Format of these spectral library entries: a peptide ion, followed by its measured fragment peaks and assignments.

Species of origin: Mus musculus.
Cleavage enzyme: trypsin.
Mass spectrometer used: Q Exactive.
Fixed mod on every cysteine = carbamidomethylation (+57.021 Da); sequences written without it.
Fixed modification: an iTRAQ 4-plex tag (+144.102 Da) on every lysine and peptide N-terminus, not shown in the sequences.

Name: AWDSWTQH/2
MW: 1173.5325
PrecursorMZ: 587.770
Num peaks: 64
101.071 8 imm. Q
110.071 82 imm. H
120.081 15
130.065 19
136.076 18
145.108 51 cleaved tag
156.077 100 y1
158.092 17
159.092 21 imm. W
163.118 16
175.119 65
188.151 18 a1
216.145 18 b1
221.103 8
228.182 8
230.198 11
246.156 7
248.114 9
249.098 18
257.161 7
258.193 14
260.136 30
266.125 11 y2-H2O
267.109 23 y2-NH3
291.215 46
317.662 9
345.225 18
348.236 13
373.220 8
385.183 8 y3
402.224 8 b2
404.299 10
446.273 9
460.252 23
461.321 10
474.270 14
487.264 17
488.245 7
517.253 58 b3
517.309 9
549.226 8
558.301 12
573.337 9
579.325 7
603.311 11
604.285 36 b4
616.380 9
657.369 7
662.313 18
687.418 11
688.402 7
702.379 10
716.395 37
744.346 18
762.368 14 a5
772.353 10 b5-H2O
790.367 8 b5
801.459 21
831.421 22
873.400 16 b6-H2O
914.542 14
918.453 53
1029.571 33
1031.541 70
Confidence: 99%

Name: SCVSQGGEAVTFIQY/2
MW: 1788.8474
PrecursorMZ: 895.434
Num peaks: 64
101.071 7 imm. Q
102.055 9 imm. E
110.071 12
120.081 54 imm. F
131.118 6
136.076 15 imm. Y
145.109 8 cleaved tag
175.119 11
182.081 22 y1
183.113 11 internal VT-H2O
187.071 10 internal GE
201.087 5 internal EA
201.123 8 internal VT
221.128 19 internal TF-CO
223.107 29
232.140 17 b1
233.165 15
242.150 17 internal IQ
244.093 10 internal GGE
246.124 6
247.108 27
249.123 20 internal TF
251.102 10
254.150 20
258.108 8 internal GEA
291.214 9
292.129 80 y2-H2O
293.113 46 y2-NH3
310.139 11 y2
315.129 6 internal GGEA
364.177 6 a2
374.159 5 b2-H2O
382.179 15
392.172 40 b2
398.167 7
400.233 12
410.691 11
463.246 19 a3
475.213 10
491.241 63 b3
550.278 5 a4
560.262 24 b4-H2O
577.280 5
578.273 38 b4
594.299 5
595.297 8
663.291 7
688.320 33 b5-H2O
689.358 5
706.331 43 b5
723.341 6
763.355 34 b6
820.374 43 b7
921.423 15 a8
932.391 9 b8-NH3
946.405 7
949.417 100 b8
1002.437 7 b9-H2O
1020.454 78 b9
1086.590 5
1119.519 15 b10
1202.560 25 b11-H2O
1220.562 6 b11
1298.671 9
Confidence: 99%

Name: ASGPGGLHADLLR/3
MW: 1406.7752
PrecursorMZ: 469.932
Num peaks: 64
110.071 100 imm. H
120.081 14
133.043 5
136.076 23
145.108 19 cleaved tag
158.092 10 y1-NH3
175.119 51 y1
181.108 6 internal HA-CO
188.150 7 a1
209.103 9 internal HA
212.103 6 internal GPG
216.146 12 b1
232.140 5
259.152 7
271.176 12 y2-NH3
288.203 7 y2
291.215 22
300.155 10 internal ADL
303.179 5 b2
322.188 6 internal LHA
323.213 14
324.130 8 internal HAD
331.210 8
360.200 35 b3
362.708 28 y6++
369.200 6
374.180 4
387.733 8
388.267 13
397.225 4
401.287 49 y3
409.220 4
409.865 8
411.223 6 b8++
418.221 5
425.526 4
430.198 7
434.198 8
437.214 8 internal LHAD
440.201 22
451.266 4
473.247 6
504.255 17 b10++
514.274 25 b5
516.314 29 y4
524.799 6 y10++
542.271 6
543.303 13 a6
549.312 7
559.322 16
560.293 9
571.296 81 b6
587.351 82 y5
587.747 5
633.280 7
656.386 19 a7
667.340 5
671.325 5
684.380 26 b7
724.410 37 y6
764.394 8
774.463 4
894.516 4 y8
951.538 10 y9
Confidence: 99%